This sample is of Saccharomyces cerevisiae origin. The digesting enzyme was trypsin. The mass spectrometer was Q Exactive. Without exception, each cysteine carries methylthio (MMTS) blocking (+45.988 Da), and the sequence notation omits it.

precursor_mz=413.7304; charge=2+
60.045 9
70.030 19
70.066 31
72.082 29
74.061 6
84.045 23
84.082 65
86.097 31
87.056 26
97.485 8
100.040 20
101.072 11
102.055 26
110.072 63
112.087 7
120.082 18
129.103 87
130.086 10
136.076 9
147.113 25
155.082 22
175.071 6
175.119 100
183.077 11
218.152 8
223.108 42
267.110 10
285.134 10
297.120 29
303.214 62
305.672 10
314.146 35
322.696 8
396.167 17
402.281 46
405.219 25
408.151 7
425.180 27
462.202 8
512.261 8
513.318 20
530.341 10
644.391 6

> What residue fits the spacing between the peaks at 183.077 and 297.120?
A residue mass of 114.043, that of asparagine (N), matches the observed gap of 114.043.

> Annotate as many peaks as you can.
175.119 = y1 +R, 303.214 = y2 +K, 402.281 = y3 +V, 530.341 = y4 +Q, 644.391 = y5 +N, 322.696 = y5++, 183.077 = b2 +[Gln->pyro-Glu]-QA, 297.120 = b3 +N, 425.180 = b4 +Q, 513.318 = y4-NH3, 408.151 = b4-NH3, 84.045 = a1, 155.082 = a2, 405.219 = prec-NH3++, 314.146 = internal ANQ, 72.082 = imm V, 84.082 = imm K-NH3, 87.056 = imm N, 101.072 = imm Q, 112.087 = imm R-NH3

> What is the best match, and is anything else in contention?
[Gln->pyro-Glu]-QANQVKR
Est. probability: 0.99

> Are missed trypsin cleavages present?
Yes; the enzyme missed 1, after K6.

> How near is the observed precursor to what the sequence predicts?
Calc. m/z 413.7301, error +0.7 ppm.

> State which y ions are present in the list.
y1, y2, y3, y4 and y5.